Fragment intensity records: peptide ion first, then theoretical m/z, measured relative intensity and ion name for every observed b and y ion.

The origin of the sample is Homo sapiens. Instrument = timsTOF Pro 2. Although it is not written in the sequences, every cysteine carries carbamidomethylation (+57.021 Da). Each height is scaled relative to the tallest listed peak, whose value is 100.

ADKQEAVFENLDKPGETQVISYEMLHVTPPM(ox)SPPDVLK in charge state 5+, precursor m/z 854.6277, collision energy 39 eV
(1050.52 100) <b19(2+)>
(378.22 95) <y7(2+)>
(889.44 90) <b8>
(548.79 89) <y10(2+)>
(1245.61 88) <b11>
(599.31 84) <y11(2+)>
(744.87 84) <b13(2+)>
(886.43 84) <b16(2+)>
(260.20 83) <y2>
(793.40 82) <b14(2+)>
(509.75 79) <b9(2+)>
(717.38 78) <y13(2+)>
(742.37 78) <b7>
(334.70 77) <y6(2+)>
(1135.08 75) <y20(2+)>
(985.49 74) <y17(2+)>
(623.31 71) <b11(2+)>
(1150.57 71) <b21(2+)>
(1085.55 70) <y19(2+)>
(359.27 69) <y3>
(680.82 67) <b12(2+)>
(999.52 66) <y9>
(571.34 66) <y5>
(936.95 65) <b17(2+)>
(643.30 52) <b6>
(902.47 52) <y8>
(1360.64 52) <b12>
(1018.48 51) <b9>
(1096.57 49) <y10>
(755.43 48) <y7>
(1000.98 47) <b18(2+)>
(1197.62 46) <y11>
(443.22 43) <b4>
(668.40 41) <y6>
(1029.01 33) <y18(2+)>
(1107.06 33) <b20(2+)>
(572.27 27) <b5>
(1132.53 19) <b10>

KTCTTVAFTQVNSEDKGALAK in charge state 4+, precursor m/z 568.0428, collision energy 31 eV
(762.38 100) <b7>
(680.86 96) <y13(2+)>
(754.39 92) <y14(2+)>
(702.41 82) <y7>
(296.64 71) <b5(2+)>
(691.34 71) <b6>
(346.18 62) <b6(2+)>
(331.23 61) <y3>
(459.29 58) <y5>
(592.28 57) <b5>
(218.15 54) <y2>
(789.91 52) <y15(2+)>
(909.45 52) <b8>
(381.69 50) <b7(2+)>
(566.30 49) <y11(2+)>
(1131.60 49) <y11>
(505.75 49) <b9(2+)>
(630.33 46) <y12(2+)>
(839.44 46) <y16(2+)>
(294.20 44) <y6(2+)>
(516.77 44) <y10(2+)>
(831.46 41) <y8>
(491.23 38) <b4>
(1032.53 34) <y10>
(402.27 33) <y4>
(918.49 32) <y9>
(390.18 30) <b3>
(459.75 30) <y9(2+)>
(619.32 24) <b11(2+)>
(587.39 21) <y6>
(1010.50 21) <b9>
(1259.66 20) <y12>
(1026.51 13) <b19(2+)>
(1138.56 12) <b10>

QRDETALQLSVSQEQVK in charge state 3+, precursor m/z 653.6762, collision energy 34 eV
(701.32 100) <b6>
(471.74 88) <b8(2+)>
(814.41 74) <b7>
(718.37 54) <y6>
(942.46 46) <b8>
(1017.56 28) <y9>
(817.44 20) <y7>
(904.47 20) <y8>
(631.34 9) <y5>

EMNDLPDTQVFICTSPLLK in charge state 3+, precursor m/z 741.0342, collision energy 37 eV
(409.73 100) <y7(2+)>
(658.41 96) <y6>
(931.53 90) <y8>
(809.93 77) <y14(2+)>
(466.27 69) <y8(2+)>
(815.32 67) <b7>
(260.20 63) <y2>
(470.33 63) <y4>
(703.89 59) <y12(2+)>
(375.13 54) <b3>
(866.47 54) <y15(2+)>
(700.30 51) <b6>
(603.24 49) <b5>
(1044.43 44) <b9>
(1143.50 42) <b10>
(818.44 38) <y7>
(1078.60 35) <y9>
(557.37 19) <y5>
(1290.57 14) <b11>

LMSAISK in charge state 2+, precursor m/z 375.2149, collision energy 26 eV
(347.23 100) <y3>
(332.16 94) <b3>
(418.27 85) <y4>
(636.34 61) <y6>
(505.30 57) <y5>

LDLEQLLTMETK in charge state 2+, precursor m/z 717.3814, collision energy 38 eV
(508.24 100) <y4>
(609.29 86) <y5>
(963.52 82) <y8>
(722.38 73) <y6>
(835.46 71) <y7>
(712.39 64) <b6>
(926.52 54) <b8>
(342.20 48) <b3>
(471.24 43) <b4>
(1092.56 36) <y9>
(1205.64 17) <y10>

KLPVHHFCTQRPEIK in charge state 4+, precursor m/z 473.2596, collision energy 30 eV
(658.33 100) <y10(2+)>
(726.86 97) <y11(2+)>
(776.40 90) <y12(2+)>
(824.92 77) <y13(2+)>
(871.50 57) <y7>
(1178.60 52) <y9>
(486.29 44) <y4>
(1031.53 17) <y8>

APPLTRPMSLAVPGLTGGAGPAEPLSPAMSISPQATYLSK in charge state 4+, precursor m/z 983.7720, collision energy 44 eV
(895.97 100) <y17(2+)>
(747.39 96) <y14(2+)>
(960.49 79) <y18(2+)>
(532.80 75) <b10(2+)>
(617.85 68) <b12(2+)>
(1135.63 64) <b11>
(568.32 62) <b11(2+)>
(907.49 59) <y8>
(1220.16 57) <b26(2+)>
(994.52 54) <y9>
(1007.05 54) <b22(2+)>
(1107.60 47) <y10>
(1234.70 18) <b12>
(510.29 17) <y4>
(1071.57 8) <b23(2+)>